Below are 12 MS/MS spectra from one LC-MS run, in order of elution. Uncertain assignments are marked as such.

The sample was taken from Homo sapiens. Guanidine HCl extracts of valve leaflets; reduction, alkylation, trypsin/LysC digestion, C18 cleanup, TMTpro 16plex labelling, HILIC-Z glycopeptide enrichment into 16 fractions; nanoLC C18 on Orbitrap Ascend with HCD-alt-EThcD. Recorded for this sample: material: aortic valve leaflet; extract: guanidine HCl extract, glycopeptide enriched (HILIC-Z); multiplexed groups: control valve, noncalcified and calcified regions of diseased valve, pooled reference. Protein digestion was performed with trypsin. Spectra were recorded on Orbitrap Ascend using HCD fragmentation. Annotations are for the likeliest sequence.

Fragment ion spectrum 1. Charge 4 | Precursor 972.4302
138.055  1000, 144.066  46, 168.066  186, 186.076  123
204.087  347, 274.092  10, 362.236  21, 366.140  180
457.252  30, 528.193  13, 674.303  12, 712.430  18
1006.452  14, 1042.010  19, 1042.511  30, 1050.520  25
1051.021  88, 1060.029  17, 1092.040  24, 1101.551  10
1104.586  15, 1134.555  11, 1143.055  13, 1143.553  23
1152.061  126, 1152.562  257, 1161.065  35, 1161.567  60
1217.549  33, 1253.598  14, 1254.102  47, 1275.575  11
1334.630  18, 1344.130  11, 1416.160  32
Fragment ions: none made
ID: unassigned

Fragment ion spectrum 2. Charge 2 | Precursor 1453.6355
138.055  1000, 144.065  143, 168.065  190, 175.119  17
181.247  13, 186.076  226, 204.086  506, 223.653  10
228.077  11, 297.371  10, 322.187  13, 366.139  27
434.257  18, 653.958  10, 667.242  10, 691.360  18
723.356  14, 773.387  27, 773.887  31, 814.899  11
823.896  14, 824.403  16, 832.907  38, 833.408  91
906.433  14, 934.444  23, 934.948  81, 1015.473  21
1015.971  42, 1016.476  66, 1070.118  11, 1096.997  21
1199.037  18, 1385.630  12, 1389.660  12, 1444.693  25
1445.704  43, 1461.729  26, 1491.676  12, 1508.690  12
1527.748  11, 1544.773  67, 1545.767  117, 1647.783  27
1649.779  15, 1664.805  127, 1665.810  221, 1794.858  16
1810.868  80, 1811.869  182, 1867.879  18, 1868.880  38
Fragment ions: y1 +R at 175.119, y2 +F at 322.187, b1 +(+304.21)-E at 434.257, b3 +EQ at 691.360, b5-H2O at 934.444, HexNAc fragment oxonium at 138.055, HexNAc fragment oxonium at 144.065, HexNAc-2H2O oxonium at 168.065, HexNAc-H2O oxonium at 186.076, HexNAc oxonium at 204.086, HexHexNAc oxonium at 366.139, Y1++ at 832.907, Y3++ at 1015.473, Y0 at 1461.729, Y1 at 1664.805, Y1+Fuc at 1810.868, Y2 at 1867.879, Y3++ iso1 at 1015.971, Y3++ iso2 at 1016.476, Y1 iso1 at 1665.810, Y2 iso1 at 1868.880
ID: (+304.21)-EEQFN(+1444.53)STFR
Est. probability: 90%
Precursor error: +0.2 ppm; Explained intensity: 75%; Bonds covered: 4 of 8

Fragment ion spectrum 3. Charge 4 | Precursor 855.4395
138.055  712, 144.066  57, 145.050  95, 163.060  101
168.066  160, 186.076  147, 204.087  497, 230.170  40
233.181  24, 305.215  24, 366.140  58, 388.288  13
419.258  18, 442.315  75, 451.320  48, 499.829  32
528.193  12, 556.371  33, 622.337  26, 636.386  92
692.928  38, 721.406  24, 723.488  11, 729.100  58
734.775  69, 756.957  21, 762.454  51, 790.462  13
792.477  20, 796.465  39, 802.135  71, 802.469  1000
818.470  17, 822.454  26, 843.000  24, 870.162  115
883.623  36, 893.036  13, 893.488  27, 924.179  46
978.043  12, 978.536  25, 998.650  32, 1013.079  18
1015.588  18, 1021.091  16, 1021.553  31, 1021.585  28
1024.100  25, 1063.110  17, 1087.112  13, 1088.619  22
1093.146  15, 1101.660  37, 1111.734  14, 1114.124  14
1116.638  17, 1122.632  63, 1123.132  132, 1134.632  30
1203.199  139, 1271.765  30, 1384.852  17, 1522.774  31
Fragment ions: y1 +K(+304.21) at 451.320, y2 +K(+304.21) at 883.623, y2++ at 442.315, y3 +D at 998.650, y3++ at 499.829, y4 +I at 1111.734, y4++ at 556.371, y5 +C(+57.02) at 1271.765, y5++ at 636.386, y6 +I at 1384.852, y6++ at 692.928, y7++ +Q at 756.957, y8++ +A at 792.477, y9++ +T at 843.000, b1 +(+304.21)-N at 419.258, b5 at 818.470, HexNAc fragment oxonium at 138.055, HexNAc fragment oxonium at 144.066, HexNAc-2H2O oxonium at 168.066, HexNAc-H2O oxonium at 186.076, HexNAc oxonium at 204.087, HexHexNAc oxonium at 366.140, Hex2HexNAc oxonium at 528.193, Y0+++ at 734.775, Y1+++ at 802.469, Y2+++ at 870.162, Y3+++ at 924.179, Y0++ at 1101.660, Y1++ at 1203.199, intact tag at 305.215
ID: (+304.21)-N(+1216.42)VTAQIC(+57.02)IDK(+304.21)K(+304.21)
Est. probability: 90%
Precursor error: +1.1 ppm; Explained intensity: 76%; Bonds covered: 10 of 10

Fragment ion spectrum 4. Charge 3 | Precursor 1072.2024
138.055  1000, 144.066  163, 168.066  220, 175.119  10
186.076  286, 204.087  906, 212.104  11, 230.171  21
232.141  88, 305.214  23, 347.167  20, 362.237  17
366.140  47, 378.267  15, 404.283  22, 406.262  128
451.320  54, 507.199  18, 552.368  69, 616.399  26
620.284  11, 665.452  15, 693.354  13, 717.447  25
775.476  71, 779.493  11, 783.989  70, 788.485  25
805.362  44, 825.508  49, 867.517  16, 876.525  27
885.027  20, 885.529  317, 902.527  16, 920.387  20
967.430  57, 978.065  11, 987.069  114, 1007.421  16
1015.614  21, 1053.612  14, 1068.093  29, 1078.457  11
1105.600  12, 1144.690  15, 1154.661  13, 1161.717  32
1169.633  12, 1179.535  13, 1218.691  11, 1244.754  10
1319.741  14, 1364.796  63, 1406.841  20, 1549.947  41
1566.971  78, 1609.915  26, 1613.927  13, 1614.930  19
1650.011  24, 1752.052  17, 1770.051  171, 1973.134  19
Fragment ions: y1 +K(+304.21) at 451.320, y2 +T at 552.368, y3 +I at 665.452, y4 +N at 779.493, y8 at 1161.717, b1 +(+304.21)-T at 406.262, b3 +PL at 616.399, b4 +T at 717.447, b5 +A at 788.485, b6 +N at 902.527, b7 +I at 1015.614, y8-NH3 at 1144.690, a1 at 378.267, HexNAc fragment oxonium at 138.055, HexNAc fragment oxonium at 144.066, HexNAc-2H2O oxonium at 168.066, HexNAc-H2O oxonium at 186.076, HexNAc oxonium at 204.087, HexHexNAc oxonium at 366.140, Y0++ at 783.989, Y1++ at 885.529, Y2++ at 987.069, Y3++ at 1068.093, Y0 at 1566.971, Y1 at 1770.051, Y2 at 1973.134, intact tag at 305.214
ID: (+304.21)-TPLTANITK(+304.21) carrying about 1648 Da of N-glycan of unsettled composition
Est. probability: 90%

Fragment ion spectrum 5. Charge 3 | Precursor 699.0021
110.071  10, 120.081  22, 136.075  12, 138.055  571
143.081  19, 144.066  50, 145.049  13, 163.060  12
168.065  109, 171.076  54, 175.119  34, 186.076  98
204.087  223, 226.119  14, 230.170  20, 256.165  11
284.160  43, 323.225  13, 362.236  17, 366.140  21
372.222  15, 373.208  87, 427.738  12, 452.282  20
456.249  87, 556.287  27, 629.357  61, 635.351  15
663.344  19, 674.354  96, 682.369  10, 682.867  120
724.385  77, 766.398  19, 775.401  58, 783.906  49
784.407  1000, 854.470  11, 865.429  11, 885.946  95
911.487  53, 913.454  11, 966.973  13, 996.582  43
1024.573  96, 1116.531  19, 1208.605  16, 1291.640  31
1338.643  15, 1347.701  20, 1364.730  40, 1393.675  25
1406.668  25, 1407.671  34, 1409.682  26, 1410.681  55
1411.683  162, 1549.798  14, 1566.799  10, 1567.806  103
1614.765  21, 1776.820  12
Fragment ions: y1 +R at 175.119, y4 +SFF at 556.287, y8 at 913.454, b1 +(+304.21)-F at 452.282, y6-H2O at 724.385, HexNAc fragment oxonium at 138.055, HexNAc fragment oxonium at 144.066, HexNAc-2H2O oxonium at 168.065, HexNAc-H2O oxonium at 186.076, HexNAc oxonium at 204.087, HexHexNAc oxonium at 366.140, Y0++ at 682.867, Y1++ at 784.407, Y2++ at 885.946, Y3++ at 966.973, Y0 at 1364.730, Y1 at 1567.806, imm F at 120.081
ID: (+304.21)-FN(+730.26)GSVSFFR
Est. probability: 90%
Precursor error: -0.4 ppm; Explained intensity: 64%; Bonds covered: 3 of 8

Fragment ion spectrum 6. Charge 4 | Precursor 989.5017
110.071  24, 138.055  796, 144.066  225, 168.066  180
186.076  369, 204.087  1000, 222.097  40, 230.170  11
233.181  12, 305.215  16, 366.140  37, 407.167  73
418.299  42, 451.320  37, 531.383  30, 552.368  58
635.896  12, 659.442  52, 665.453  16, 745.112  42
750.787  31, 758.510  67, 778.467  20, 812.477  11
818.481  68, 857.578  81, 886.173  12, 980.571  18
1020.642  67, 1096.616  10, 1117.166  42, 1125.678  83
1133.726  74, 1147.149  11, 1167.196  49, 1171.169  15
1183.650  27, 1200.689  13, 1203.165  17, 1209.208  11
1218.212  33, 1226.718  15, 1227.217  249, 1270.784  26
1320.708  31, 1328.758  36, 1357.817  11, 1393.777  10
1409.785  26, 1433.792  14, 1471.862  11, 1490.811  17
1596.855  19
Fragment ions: y1 +K(+304.21) at 451.320, y2 +T at 552.368, y3 +I at 665.453, y6 +SNN at 980.571, y9 +YLH at 1393.777, b1 +(+304.21)-L at 418.299, b2 +L at 531.383, b3 +Q at 659.442, b4 +V at 758.510, b5 +V at 857.578, b6 +Y at 1020.642, b7 +L at 1133.726, b8 +H at 1270.784, b8++ at 635.896, b9 +S at 1357.817, b10 +N at 1471.862, HexNAc fragment oxonium at 138.055, HexNAc fragment oxonium at 144.066, HexNAc-2H2O oxonium at 168.066, HexNAc-H2O oxonium at 186.076, HexNAc oxonium at 204.087, HexHexNAc oxonium at 366.140, Y0+++ at 750.787, Y1+++ at 818.481, Y2+++ at 886.173, Y0++ at 1125.678, Y1++ at 1227.217, Y2++ at 1328.758, Y3++ at 1409.785, Y4++ at 1490.811, imm H at 110.071, intact tag at 305.215
ID: (+304.21)-LLQVVYLHSNN(+1704.63)ITK(+304.21)
Est. probability: 90%
Precursor error: +0.9 ppm; Explained intensity: 88%; Bonds covered: 13 of 13

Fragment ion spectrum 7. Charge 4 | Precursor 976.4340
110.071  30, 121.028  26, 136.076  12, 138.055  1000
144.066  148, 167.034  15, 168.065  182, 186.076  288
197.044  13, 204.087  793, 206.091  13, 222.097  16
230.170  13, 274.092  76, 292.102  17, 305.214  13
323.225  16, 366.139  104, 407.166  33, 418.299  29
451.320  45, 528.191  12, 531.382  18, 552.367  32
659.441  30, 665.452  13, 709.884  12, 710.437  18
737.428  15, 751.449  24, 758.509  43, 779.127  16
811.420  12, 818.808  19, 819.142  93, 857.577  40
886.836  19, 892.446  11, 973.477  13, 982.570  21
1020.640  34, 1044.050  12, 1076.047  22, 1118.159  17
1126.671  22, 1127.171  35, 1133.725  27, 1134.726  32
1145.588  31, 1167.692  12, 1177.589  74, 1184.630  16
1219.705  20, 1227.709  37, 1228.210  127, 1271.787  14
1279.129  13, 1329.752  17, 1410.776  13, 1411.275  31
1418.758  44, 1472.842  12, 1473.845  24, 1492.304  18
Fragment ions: none made
ID: unassigned

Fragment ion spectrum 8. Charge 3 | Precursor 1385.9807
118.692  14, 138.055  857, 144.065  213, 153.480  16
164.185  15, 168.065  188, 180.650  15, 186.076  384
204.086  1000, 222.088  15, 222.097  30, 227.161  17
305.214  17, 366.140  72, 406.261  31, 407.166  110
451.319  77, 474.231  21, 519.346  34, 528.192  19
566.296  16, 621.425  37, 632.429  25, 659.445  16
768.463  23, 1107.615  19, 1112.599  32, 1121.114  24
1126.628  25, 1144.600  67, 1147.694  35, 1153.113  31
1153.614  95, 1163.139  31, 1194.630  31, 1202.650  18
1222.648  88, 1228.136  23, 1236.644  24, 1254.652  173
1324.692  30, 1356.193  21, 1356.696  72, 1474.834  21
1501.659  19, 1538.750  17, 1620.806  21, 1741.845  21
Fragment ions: y1 +K(+304.21) at 451.319, y3 +GI at 621.425, y4 +M(+15.99) at 768.463, y7 +NML at 1126.628, b1 +(+304.21)-T at 406.261, b2 +L at 519.346, b3 +L at 632.429, b12-CH4SO at 1620.806, HexNAc fragment oxonium at 138.055, HexNAc fragment oxonium at 144.065, HexNAc-2H2O oxonium at 168.065, HexNAc-H2O oxonium at 186.076, HexNAc oxonium at 204.086, HexHexNAc oxonium at 366.140, Hex2HexNAc oxonium at 528.192, Y0++ at 1153.113, Y1++ at 1254.652, Y2++ at 1356.193, intact tag at 305.214
ID: (+304.21)-TLLNASC(+57.02)DNMLM(+15.99)GIK(+304.21) plus an N-glycan near 1851 Da; its composition is open
Est. probability: 90%

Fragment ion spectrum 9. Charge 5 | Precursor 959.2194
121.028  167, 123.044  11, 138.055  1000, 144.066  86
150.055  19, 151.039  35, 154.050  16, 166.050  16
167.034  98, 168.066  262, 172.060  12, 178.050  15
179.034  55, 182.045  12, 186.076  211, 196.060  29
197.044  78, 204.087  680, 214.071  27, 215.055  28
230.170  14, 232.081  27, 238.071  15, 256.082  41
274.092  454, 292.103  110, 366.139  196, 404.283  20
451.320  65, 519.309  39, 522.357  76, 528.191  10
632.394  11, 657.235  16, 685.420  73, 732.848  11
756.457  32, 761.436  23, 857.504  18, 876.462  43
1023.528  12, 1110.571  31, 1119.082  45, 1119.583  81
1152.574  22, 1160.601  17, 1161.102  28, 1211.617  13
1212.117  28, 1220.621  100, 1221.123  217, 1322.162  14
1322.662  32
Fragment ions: y1 +K(+304.21) at 451.320, y2 +A at 522.357, y3 +Y at 685.420, y4 +A at 756.457, y5 +T at 857.504, b1 +(+304.21)-V at 404.283, b2 +D at 519.309, b3 +L at 632.394, b4 +E at 761.436, b5 +D at 876.462, b6 +F at 1023.528, b7 +E at 1152.574, HexNAc fragment oxonium at 138.055, HexNAc fragment oxonium at 144.066, HexNAc-2H2O oxonium at 168.066, HexNAc-H2O oxonium at 186.076, HexNAc oxonium at 204.087, NeuAc-H2O oxonium at 274.092, NeuAc oxonium at 292.103, HexHexNAc oxonium at 366.139, Hex2HexNAc oxonium at 528.191, HexHexNAcNeuAc oxonium at 657.235, Y0++ at 1119.082, Y1++ at 1220.621, Y2++ at 1322.162, Y0++ iso1 at 1119.583, Y1++ iso1 at 1221.123, Y2++ iso1 at 1322.662
ID: (+304.21)-VDLEDFENNTAYAK(+304.21) with an N-glycan of about 2555 Da, composition not settled
Est. probability: 90%

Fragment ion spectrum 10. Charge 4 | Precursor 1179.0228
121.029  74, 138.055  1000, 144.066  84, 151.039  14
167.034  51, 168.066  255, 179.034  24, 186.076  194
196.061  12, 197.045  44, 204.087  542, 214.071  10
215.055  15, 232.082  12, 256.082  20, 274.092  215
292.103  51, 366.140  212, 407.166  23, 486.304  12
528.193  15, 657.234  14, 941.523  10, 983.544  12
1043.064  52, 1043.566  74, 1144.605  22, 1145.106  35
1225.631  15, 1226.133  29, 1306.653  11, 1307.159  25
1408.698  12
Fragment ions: none made
ID: unassigned

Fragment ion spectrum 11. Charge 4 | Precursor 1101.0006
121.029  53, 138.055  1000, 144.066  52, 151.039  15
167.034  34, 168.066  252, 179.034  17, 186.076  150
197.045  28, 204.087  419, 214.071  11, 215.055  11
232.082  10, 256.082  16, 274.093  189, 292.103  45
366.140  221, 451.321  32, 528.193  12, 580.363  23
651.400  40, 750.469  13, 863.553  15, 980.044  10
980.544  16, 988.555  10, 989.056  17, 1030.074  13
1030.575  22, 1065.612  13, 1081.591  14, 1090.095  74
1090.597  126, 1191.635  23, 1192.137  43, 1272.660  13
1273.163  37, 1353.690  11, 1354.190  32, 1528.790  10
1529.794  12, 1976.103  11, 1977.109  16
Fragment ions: y1 +K(+304.21) at 451.321, y2 +E at 580.363, y3 +A at 651.400, y4 +V at 750.469, y5 +L at 863.553, y7 +SD at 1065.612, HexNAc fragment oxonium at 138.055, HexNAc fragment oxonium at 144.066, HexNAc-2H2O oxonium at 168.066, HexNAc-H2O oxonium at 186.076, HexNAc oxonium at 204.087, NeuAc-H2O oxonium at 274.093, NeuAc oxonium at 292.103, HexHexNAc oxonium at 366.140, Hex2HexNAc oxonium at 528.193, Y0++ at 988.555, Y1++ at 1090.095, Y2++ at 1191.635, Y3++ at 1272.660, Y4++ at 1353.690, Y0 at 1976.103, Y0++ iso1 at 989.056, Y1++ iso1 at 1090.597, Y2++ iso1 at 1192.137, Y3++ iso1 at 1273.163, Y4++ iso1 at 1354.190, Y0 iso1 at 1977.109
ID: (+304.21)-NMTLFSDLVAEK(+304.21) carrying about 2425 Da of N-glycan of unsettled composition
Est. probability: 90%

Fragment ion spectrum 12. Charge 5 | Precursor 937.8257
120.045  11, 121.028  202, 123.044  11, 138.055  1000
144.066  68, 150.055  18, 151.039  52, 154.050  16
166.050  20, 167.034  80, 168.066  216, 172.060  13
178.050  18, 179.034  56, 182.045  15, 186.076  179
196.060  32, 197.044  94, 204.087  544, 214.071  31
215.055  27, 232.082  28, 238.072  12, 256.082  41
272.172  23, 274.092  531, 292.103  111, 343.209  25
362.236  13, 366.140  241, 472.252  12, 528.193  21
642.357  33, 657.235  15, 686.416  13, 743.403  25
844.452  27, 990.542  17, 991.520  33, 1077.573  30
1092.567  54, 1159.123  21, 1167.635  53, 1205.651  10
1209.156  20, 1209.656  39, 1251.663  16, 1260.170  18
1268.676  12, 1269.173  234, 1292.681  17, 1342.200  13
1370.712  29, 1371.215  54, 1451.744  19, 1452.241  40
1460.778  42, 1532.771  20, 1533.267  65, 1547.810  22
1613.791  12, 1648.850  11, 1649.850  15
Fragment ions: y2 +PR at 272.172, y3 +A at 343.209, y4 +E at 472.252, y6 +GL at 642.357, y7 +T at 743.403, y8 +T at 844.452, y9 +F at 991.520, y10 +T at 1092.567, y11 +I at 1205.651, y12 +S at 1292.681, y14 +PA at 1460.778, y15 +S at 1547.810, y16 +T at 1648.850, b1 +(+304.21)-G at 362.236, b4 +PNL at 686.416, HexNAc fragment oxonium at 138.055, HexNAc fragment oxonium at 144.066, HexNAc-2H2O oxonium at 168.066, HexNAc-H2O oxonium at 186.076, HexNAc oxonium at 204.087, NeuAc-H2O oxonium at 274.092, NeuAc oxonium at 292.103, HexHexNAc oxonium at 366.140, Hex2HexNAc oxonium at 528.193, HexHexNAcNeuAc oxonium at 657.235, Y0++ at 1167.635, Y1++ at 1269.173, Y1+Fuc++ at 1342.200, Y2++ at 1370.712, Y3++ at 1451.744, Y4++ at 1532.771, Y5++ at 1613.791, Y2++ iso1 at 1371.215, Y3++ iso1 at 1452.241, Y4++ iso1 at 1533.267, y16 iso1 at 1649.850
ID: (+304.21)-GPN(+2350.83)LTSPASITFTTGLEAPR
Est. probability: 90%
Precursor error: +1.4 ppm; Explained intensity: 80%; Bonds covered: 14 of 19